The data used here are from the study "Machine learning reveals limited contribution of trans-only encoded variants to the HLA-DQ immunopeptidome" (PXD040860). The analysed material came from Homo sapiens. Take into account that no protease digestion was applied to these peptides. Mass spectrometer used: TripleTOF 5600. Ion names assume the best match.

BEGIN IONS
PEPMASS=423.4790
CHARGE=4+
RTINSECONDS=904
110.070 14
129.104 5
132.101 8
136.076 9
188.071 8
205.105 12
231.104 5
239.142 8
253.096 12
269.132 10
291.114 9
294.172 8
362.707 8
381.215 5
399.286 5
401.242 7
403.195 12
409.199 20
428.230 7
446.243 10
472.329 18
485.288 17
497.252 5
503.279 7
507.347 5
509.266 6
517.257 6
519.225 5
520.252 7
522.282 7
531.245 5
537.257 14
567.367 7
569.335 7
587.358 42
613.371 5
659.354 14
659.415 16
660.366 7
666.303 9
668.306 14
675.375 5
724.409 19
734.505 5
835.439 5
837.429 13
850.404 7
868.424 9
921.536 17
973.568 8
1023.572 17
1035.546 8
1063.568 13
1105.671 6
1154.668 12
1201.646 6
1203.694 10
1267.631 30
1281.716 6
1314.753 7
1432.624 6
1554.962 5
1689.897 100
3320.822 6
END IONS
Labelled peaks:
472.329	y4
587.358	y5
724.409	y6
362.707	y6++
1023.572	y9
1154.668	y10
428.230	y11+++
294.172	b2
409.199	b3
205.105	b3++
537.257	b4
269.132	b4++
668.306	b5
868.424	b7
569.335	y5-H2O
503.279	y9-H2O++
519.225	b4-H2O
520.252	b4-NH3
850.404	b7-H2O
381.215	a3
509.266	a4
522.282	HDIR internal
110.070	imm(H)
Hits:
- RHDQMLSVHDIRLA (99%)
PTMs: none; Calculated monoisotopic mass: 1689.8733 Da; Cleavages seen: 8 of 13; Protein: TNF receptor-associated factor 3 (TRAF3, Q13114); Organism: Homo sapiens; Observed mass: 1689.887 Da; Order taken from the database: R1-H2, L6-S7, I11-A14